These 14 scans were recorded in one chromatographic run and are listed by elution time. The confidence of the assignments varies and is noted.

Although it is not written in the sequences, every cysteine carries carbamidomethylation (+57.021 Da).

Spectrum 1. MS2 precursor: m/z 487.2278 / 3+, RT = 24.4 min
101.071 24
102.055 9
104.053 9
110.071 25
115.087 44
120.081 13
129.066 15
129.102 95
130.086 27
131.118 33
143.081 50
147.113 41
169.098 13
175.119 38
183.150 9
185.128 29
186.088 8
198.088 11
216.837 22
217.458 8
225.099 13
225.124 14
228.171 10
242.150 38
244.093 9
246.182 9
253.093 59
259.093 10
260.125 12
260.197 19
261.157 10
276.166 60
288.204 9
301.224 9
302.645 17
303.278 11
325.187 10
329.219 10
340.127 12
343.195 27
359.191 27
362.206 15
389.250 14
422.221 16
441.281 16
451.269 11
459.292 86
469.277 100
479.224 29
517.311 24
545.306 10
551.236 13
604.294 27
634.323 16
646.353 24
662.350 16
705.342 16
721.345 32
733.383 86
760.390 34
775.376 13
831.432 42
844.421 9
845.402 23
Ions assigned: 102.055 is E immonium, 104.053 is M immonium, 110.071 is H immonium, 129.102 is y1-H2O, 130.086 is y1-NH3, 147.113 is y1, 228.171 is b2, 551.236 is y11^2, 721.345 is b7-H2O
Match: KVMAGN(deam)HGEDAAMK [35%]; or QYAGFSTVEESNK [15%]; or something unlisted [50%]
Observed mass: 1458.662 Da

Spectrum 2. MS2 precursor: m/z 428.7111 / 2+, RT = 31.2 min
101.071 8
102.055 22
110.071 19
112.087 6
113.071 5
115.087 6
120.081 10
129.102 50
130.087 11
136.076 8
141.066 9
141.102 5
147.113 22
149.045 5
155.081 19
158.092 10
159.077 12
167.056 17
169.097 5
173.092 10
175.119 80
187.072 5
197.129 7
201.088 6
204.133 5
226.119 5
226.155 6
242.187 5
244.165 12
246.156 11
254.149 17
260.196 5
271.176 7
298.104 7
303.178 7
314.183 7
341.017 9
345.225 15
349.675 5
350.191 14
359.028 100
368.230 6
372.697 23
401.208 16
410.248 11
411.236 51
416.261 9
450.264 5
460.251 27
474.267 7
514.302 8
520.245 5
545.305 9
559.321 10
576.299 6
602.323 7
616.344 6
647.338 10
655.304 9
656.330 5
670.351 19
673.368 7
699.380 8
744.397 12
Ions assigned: 102.055 is E immonium, 112.087 is R-NH3 immonium, 158.092 is y1-NH3, 159.077 is a2, 175.119 is y1, 187.072 is b2, 246.156 is y2, 298.104 is b3, 345.225 is y3, 460.251 is y4, 559.321 is y5, 670.351 is y6
Match: GEE(-h2o)VDVAR [90%]
Matched intensity: 26%; Bonds covered: 6 of 7; Source protein: N(G),N(G)-dimethylarginine dimethylaminohydrolase 1 (DDAH1, O94760); Observed mass: 855.408 Da

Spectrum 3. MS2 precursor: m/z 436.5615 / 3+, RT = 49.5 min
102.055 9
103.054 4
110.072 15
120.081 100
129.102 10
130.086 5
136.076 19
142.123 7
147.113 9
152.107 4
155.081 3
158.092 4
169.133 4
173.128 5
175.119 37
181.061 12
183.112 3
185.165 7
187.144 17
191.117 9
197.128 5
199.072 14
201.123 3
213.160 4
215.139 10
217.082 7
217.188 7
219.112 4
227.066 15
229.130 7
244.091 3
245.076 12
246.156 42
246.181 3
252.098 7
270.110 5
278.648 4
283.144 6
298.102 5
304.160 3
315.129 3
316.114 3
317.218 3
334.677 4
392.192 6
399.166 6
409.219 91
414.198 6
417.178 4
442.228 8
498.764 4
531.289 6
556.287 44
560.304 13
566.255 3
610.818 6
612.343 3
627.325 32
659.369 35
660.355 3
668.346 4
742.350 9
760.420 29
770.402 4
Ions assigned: 102.055 is E immonium, 110.072 is H immonium, 158.092 is y1-NH3, 175.119 is y1, 181.061 is b2-H2O, 199.072 is b2, 334.677 is y5^2, 442.228 is y8^2, 498.764 is y9^2, 531.289 is y4, 610.818 is y11^2, 668.346 is y5
Match: SQ(-nh3)LLGSAHEVQR [40%]; or something unlisted [60%]
Observed mass: 1306.663 Da

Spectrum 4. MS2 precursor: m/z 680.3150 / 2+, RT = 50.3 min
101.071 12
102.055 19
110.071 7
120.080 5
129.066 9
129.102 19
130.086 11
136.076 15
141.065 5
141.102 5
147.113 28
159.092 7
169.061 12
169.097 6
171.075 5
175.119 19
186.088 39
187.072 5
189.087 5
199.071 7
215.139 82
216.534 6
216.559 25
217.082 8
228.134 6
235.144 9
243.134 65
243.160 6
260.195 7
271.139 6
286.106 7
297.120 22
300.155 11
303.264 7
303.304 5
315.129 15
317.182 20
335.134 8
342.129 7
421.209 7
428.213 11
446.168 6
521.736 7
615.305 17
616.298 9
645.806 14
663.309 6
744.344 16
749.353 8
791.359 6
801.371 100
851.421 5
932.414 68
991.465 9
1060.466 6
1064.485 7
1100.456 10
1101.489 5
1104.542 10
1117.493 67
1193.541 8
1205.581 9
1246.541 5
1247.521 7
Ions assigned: 101.071 is Q immonium, 102.055 is E immonium, 129.102 is y1-H2O, 130.086 is y1-NH3, 147.113 is y1, 169.061 is internal EG-H2O, 186.088 is internal GQ, 187.072 is internal EG, 215.139 is a2, 243.134 is b2, 260.195 is y2, 297.120 is internal EGQ-H2O, 300.155 is b3, 315.129 is internal EGQ, 428.213 is b4, 446.168 is internal EGQM, 521.736 is y10-H2O^2, 615.305 is y6, 744.344 is y7, 801.371 is y8, 932.414 is y9, 1060.466 is y10, 1100.456 is y11-NH3, 1117.493 is y11, 1246.541 is y12
Match: LEGQMGED(-h2o)GNSIK [45%]; or LEGQMGEDGNS(-h2o)IK [40%]; or something unlisted [15%]
Source protein: Neural cell adhesion molecule 1 (NCAM1, P13591); Observed mass: 1358.615 Da

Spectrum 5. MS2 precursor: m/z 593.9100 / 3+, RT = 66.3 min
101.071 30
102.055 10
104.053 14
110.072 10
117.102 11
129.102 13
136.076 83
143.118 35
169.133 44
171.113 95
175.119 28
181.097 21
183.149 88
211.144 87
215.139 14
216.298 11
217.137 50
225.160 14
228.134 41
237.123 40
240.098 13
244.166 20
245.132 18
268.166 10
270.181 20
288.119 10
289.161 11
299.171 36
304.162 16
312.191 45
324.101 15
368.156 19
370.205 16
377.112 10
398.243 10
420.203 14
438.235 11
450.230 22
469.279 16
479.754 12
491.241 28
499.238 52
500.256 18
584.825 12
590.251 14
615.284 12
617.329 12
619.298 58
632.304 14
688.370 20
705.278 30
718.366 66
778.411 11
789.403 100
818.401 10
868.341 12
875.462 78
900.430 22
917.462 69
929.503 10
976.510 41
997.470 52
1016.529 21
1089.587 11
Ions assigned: 101.071 is Q immonium, 102.055 is E immonium, 104.053 is M immonium, 136.076 is Y immonium, 175.119 is y1, 237.123 is a2, 304.162 is y2, 590.251 is y5, 705.278 is y6, 868.341 is y7
Match: TYTDAMQTYN(deam)GNDER [80%]; or something unlisted [20%]
Observed mass: 1778.708 Da

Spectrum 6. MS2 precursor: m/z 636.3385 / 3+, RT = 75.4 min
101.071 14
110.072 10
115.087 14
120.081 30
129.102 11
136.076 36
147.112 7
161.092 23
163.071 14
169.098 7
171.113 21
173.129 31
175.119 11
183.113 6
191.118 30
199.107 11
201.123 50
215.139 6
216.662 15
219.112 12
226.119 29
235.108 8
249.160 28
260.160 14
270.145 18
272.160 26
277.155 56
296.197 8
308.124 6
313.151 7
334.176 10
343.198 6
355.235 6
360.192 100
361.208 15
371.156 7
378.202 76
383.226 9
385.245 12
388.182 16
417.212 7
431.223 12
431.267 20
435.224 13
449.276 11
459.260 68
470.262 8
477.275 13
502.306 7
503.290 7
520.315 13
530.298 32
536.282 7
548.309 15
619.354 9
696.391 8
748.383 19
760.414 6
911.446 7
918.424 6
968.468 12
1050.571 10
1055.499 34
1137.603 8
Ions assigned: 101.071 is Q immonium, 163.071 is y2, 171.113 is a2, 199.107 is b2, 270.145 is b3, 355.235 is a4, 371.156 is y4-NH3, 383.226 is b4, 388.182 is y4, 470.262 is b5, 696.391 is b13^2, 760.414 is b14^2
Match: TPALSPQRPLTTQQPQSG [90%]
Matched intensity: 12%; Bonds covered: 7 of 17; Source protein: Synapsin-2 (SYN2, Q92777); Observed mass: 1905.994 Da

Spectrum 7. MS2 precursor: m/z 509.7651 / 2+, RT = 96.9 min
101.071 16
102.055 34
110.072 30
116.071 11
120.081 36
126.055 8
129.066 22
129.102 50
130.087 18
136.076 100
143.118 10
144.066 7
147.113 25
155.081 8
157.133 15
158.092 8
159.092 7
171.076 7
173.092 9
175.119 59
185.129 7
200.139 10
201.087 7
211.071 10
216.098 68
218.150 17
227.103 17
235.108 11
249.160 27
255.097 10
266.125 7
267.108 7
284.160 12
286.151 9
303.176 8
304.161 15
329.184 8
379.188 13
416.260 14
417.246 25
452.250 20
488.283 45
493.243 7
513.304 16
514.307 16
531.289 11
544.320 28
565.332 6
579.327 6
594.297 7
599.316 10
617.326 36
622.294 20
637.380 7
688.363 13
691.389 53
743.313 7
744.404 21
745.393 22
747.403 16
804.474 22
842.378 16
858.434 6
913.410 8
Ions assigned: 102.055 is a1, 120.081 is F immonium, 129.102 is y1-H2O, 130.087 is y1-NH3, 147.113 is y1, 173.092 is a2, 200.139 is y2-H2O, 201.087 is b2, 218.150 is y2, 329.184 is y3, 513.304 is y5, 747.403 is y7
Match: EAAFSLAE(-h2o)AK [70%]; or something unlisted [30%]
Observed mass: 1017.516 Da

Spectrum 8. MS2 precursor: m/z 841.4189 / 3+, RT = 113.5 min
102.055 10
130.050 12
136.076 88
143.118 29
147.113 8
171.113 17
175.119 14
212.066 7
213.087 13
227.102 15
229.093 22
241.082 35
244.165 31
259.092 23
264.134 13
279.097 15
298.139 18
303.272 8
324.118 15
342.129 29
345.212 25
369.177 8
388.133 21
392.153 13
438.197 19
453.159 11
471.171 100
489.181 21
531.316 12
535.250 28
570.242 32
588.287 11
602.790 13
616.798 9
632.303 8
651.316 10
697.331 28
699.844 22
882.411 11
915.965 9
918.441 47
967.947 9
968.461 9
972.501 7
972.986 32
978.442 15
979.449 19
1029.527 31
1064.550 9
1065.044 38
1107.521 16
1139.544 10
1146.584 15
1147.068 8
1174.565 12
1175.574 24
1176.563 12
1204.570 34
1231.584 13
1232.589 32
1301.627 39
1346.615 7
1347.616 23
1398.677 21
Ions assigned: 102.055 is a1, 130.050 is y1-NH3, 227.102 is b2, 298.139 is b3, 369.177 is b4, 602.790 is y10-NH3^2, 651.316 is y11-NH3^2, 697.331 is y5, 699.844 is y12-NH3^2, 882.411 is b9, 972.986 is b19-H2O^2, 979.449 is b10, 1107.521 is b11, 1139.544 is y21-H2O^2, 1204.570 is b12, 1301.627 is b13, 1398.677 is y12-NH3
Match: EPAAPLESSPQPPEGLQPHWLNQ [30%]; or something unlisted [70%]
Observed mass: 2521.235 Da

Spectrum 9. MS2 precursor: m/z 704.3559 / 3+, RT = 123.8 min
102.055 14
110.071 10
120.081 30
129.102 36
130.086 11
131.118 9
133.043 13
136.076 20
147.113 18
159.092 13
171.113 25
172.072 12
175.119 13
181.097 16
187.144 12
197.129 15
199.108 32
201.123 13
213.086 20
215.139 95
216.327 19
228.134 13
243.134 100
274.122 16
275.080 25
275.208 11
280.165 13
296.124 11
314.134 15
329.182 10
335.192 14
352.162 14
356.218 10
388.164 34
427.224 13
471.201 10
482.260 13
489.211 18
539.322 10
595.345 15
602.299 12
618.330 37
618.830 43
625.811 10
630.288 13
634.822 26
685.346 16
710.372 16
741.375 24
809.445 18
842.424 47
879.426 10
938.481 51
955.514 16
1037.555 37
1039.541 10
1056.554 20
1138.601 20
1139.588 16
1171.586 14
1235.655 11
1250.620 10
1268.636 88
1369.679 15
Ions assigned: no assignments
Match: no reliable match
Observed mass: 2110.046 Da

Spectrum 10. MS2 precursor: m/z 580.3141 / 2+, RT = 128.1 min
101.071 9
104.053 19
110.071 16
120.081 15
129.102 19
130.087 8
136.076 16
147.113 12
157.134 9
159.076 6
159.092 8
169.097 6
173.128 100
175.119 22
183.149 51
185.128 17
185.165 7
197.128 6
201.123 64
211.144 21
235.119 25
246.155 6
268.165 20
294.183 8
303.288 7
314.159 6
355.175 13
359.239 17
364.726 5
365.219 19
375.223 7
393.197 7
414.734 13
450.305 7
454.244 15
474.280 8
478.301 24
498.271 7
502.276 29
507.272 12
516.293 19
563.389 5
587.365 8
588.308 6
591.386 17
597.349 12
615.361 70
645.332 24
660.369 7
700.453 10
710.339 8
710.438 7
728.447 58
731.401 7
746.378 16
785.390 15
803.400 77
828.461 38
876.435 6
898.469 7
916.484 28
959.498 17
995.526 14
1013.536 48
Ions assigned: 104.053 is M immonium, 129.102 is y1-H2O, 130.087 is y1-NH3, 147.113 is y1, 159.092 is W immonium, 173.128 is a2, 201.123 is b2, 355.175 is internal PAW, 375.223 is y3, 414.734 is y7^2, 454.244 is internal PAWV, 660.369 is y5, 731.401 is y6, 785.390 is b7, 828.461 is y7, 898.469 is b8, 959.498 is y8
Match: TVMPAWVIDK [99%]
Matched intensity: 31%; Bonds covered: 7 of 9; Source protein: NAD(P)H oxidoreductase RTN4IP1, mitochondrial (RTN4IP1, Q8WWV3); Observed mass: 1158.614 Da

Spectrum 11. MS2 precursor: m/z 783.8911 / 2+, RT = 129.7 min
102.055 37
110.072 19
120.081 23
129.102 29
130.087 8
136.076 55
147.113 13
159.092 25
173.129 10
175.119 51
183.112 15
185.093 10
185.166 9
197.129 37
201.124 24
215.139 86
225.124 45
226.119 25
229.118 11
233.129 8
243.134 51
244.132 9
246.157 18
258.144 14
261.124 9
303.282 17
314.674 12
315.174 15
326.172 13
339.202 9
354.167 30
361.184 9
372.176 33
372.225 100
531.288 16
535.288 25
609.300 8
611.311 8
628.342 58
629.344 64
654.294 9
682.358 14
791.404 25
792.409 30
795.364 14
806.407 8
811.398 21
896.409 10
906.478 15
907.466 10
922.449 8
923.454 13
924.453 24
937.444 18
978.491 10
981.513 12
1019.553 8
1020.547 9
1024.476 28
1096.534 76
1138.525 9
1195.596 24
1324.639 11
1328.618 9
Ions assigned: 102.055 is a1, 120.081 is F immonium, 129.102 is y1-H2O, 130.087 is y1-NH3, 136.076 is Y immonium, 147.113 is y1, 201.124 is internal EV-CO, 215.139 is a2, 225.124 is b2-H2O, 226.119 is internal PQ, 229.118 is internal EV, 233.129 is internal YP-CO, 243.134 is b2, 258.144 is y2-NH3, 261.124 is internal YP, 354.167 is b3-H2O, 372.176 is b3, 372.225 is y3, 535.288 is y4, 682.358 is y5, 811.398 is y6, 906.478 is y7-H2O, 907.466 is y7-NH3, 981.513 is y8, 1096.534 is y9, 1195.596 is y10, 1324.639 is y11
Match: ELEVN(deam)GIEFYPQK [99%]
Matched intensity: 55%; Bonds covered: 9 of 12; Source protein: Neuronal-specific septin-3 (SEPTIN3, Q9UH03); Observed mass: 1565.768 Da

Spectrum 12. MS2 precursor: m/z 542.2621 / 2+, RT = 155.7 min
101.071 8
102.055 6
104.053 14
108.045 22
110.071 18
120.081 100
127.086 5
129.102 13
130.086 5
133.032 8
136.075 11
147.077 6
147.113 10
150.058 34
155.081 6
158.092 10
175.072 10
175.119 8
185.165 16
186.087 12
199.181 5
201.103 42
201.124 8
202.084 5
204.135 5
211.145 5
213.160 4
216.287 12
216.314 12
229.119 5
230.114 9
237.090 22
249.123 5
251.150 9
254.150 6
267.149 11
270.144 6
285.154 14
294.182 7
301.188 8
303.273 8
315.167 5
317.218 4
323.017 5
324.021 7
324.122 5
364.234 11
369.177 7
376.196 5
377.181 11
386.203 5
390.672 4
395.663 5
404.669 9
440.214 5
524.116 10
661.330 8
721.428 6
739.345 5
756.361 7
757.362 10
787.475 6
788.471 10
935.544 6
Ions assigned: 101.071 is Q immonium, 104.053 is M immonium, 120.081 is F immonium, 150.058 is y1, 158.092 is a2, 186.087 is b2, 237.090 is y2, 285.154 is b3, 324.122 is y3, 369.177 is b4-NH3, 377.181 is internal TQF, 386.203 is b4, 661.330 is b6
Match: NAVTQFVSSM [99%]
Matched intensity: 37%; Bonds covered: 7 of 9; Observed mass: 1082.510 Da

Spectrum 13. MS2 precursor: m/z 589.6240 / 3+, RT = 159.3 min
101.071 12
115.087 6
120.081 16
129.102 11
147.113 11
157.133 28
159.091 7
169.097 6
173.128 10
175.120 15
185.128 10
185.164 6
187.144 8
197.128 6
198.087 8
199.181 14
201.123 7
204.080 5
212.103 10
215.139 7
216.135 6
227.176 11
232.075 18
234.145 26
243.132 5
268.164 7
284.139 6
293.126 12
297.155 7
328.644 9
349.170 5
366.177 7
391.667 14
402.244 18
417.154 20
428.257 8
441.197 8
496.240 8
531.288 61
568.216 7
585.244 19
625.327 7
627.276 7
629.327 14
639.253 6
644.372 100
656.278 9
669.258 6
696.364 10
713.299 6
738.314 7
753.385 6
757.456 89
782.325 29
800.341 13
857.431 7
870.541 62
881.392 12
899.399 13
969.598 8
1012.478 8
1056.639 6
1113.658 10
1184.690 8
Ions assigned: 441.197 is y4, 585.244 is y6, 656.278 is y7, 713.299 is y8, 738.314 is b7-NH3, 782.325 is y9-H2O, 800.341 is y9, 881.392 is y10-H2O, 899.399 is y10, 1012.478 is y11
Match: RHGSMVSLVSGASGYSAT [75%]; or something unlisted [25%]
Observed mass: 1765.850 Da

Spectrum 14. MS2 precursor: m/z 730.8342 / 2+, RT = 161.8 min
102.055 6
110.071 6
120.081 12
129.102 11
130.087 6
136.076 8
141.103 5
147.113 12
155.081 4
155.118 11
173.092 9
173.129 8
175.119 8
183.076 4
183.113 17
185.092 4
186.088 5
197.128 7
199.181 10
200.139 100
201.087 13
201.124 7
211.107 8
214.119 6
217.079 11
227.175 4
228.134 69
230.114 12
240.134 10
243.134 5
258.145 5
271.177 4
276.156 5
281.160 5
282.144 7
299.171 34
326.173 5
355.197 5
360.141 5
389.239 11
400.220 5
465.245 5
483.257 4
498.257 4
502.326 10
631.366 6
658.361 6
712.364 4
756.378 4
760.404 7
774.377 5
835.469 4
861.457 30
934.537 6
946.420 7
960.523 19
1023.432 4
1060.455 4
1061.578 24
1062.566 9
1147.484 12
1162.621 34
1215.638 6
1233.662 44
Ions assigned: 102.055 is a1, 120.081 is F immonium, 129.102 is y1-H2O, 130.087 is y1-NH3, 136.076 is Y immonium, 147.113 is y1, 173.092 is a2, 183.076 is b2-H2O, 201.087 is b2, 498.257 is y4, 774.377 is y6, 946.420 is y8, 1060.455 is y9, 1147.484 is y10
Match: EAISNGDFESYTK [90%]
Matched intensity: 15%; Bonds covered: 7 of 12; Source protein: Calcium/calmodulin-dependent protein kinase type II subunit alpha (CAMK2A, Q9UQM7); Observed mass: 1459.654 Da

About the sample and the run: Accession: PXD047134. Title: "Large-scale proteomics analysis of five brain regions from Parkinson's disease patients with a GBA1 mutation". Sample from Homo sapiens. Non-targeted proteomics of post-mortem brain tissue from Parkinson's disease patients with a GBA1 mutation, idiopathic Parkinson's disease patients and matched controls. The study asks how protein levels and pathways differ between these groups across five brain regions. The proteins had been digested by trypsin. Mass spectrometer Q Exactive HF, fragmentation HCD.